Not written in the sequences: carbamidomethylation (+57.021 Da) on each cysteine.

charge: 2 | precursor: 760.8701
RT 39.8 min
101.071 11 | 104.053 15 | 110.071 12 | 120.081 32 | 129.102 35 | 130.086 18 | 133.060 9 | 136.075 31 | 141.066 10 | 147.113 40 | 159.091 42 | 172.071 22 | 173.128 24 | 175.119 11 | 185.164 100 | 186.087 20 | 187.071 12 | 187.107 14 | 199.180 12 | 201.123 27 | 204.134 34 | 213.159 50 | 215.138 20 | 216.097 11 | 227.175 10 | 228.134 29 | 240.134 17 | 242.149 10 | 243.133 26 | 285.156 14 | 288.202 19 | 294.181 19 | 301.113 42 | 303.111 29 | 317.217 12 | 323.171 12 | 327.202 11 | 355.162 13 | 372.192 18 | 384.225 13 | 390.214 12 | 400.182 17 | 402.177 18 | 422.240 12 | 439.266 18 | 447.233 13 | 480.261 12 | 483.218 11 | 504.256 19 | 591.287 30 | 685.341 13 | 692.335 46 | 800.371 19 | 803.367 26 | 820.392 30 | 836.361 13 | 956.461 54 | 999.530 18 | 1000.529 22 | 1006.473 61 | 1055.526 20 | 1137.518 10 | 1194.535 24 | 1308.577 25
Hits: {"VLNGMWQTSGGWGK": "secure, 99%"}
Backbone bonds with an ion: 12 of 13; Neutral mass: 1519.726 Da; Order not fixed by the main ion series: V1-L2
Ion assignments:
m/z 101.071: imm(Q)
m/z 104.053: imm(M)
m/z 129.102: y1-H2O
m/z 130.086: y1-NH3
m/z 147.113: y1
m/z 159.091: imm(W)
m/z 172.071: internal NG
m/z 185.164: a2
m/z 187.107: y2-NH3
m/z 204.134: y2
m/z 213.159: b2
m/z 228.134: internal LN
m/z 285.156: internal LNG
m/z 303.111: internal NGM
m/z 327.202: b3
m/z 384.225: b4
m/z 390.214: y3
m/z 447.233: y4
m/z 504.256: y5
m/z 591.287: y6
m/z 692.335: y7
m/z 803.367: y8-NH3
m/z 820.392: y8
m/z 1006.473: y9
m/z 1137.518: y10
m/z 1194.535: y11
m/z 1308.577: y12
Another precursor seems to contribute: GGADVTVASVENQVGVDACHGIK, 3+, precursor 761.71. Ions: b3 186.087, b4 301.113, y3 317.217, b5 400.182, y6 685.341, y7 800.371, y9 956.461, y10 1055.526

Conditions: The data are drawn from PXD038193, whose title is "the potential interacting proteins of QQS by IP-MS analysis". Sampled organism(s): Arabidopsis thaliana. Sample details: material: anthers; time: flower stage 12-15; genotype: QQS overexpression (35S:QQS-Flag); extract: anti-FLAG immunoprecipitation. Peptides were generated by digestion with trypsin. The instrument in this experiment was LTQ; ions were fragmented by HCD.